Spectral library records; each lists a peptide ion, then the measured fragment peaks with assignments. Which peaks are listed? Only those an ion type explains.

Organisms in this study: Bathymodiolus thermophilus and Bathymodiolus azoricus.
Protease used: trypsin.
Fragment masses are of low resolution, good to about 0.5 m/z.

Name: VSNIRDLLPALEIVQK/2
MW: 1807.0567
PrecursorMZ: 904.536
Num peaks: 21
487.4 16 y(4)
596.9 31 b(11)^2
616.6 29 y(5)
661.5 58 b(12)^2
685.5 18 b(6)
754.8 17 y(13)^2
781.5 16 b(7)-17
798.5 32 b(7)
897.7 22 y(8)
911.6 83 b(8)
912.6 48 b(8) iso1
1079.7 27 b(10)
1123.7 40 y(10)
1192.8 43 b(11)
1193.7 17 b(11) iso1
1321.8 100 b(12)
1322.7 50 b(12) iso1
1434.9 63 b(13)
1435.9 34 b(13) iso1
1533.9 97 b(14)
1535.0 59 b(14) iso1
Chance of being right: 99%

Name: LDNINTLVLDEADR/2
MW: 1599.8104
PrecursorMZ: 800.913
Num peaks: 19
552.4 7 b(5)-18
605.4 16 y(5)
654.4 7 b(6)-17
687.0 8 y(12)^2
718.4 33 y(6)
719.4 13 y(6) iso1
767.6 7 b(7)-17
784.5 21 b(7)
792.2 100 prec-18^2
817.5 30 y(7)
818.6 10 y(7) iso1
866.5 9 b(8)-17
883.6 11 b(8)
884.5 6 b(8) iso1
930.6 8 y(8)
979.7 7 b(9)-17
1031.5 17 y(9)
1145.6 19 y(10)
1146.6 8 y(10) iso1
Chance of being right: 99%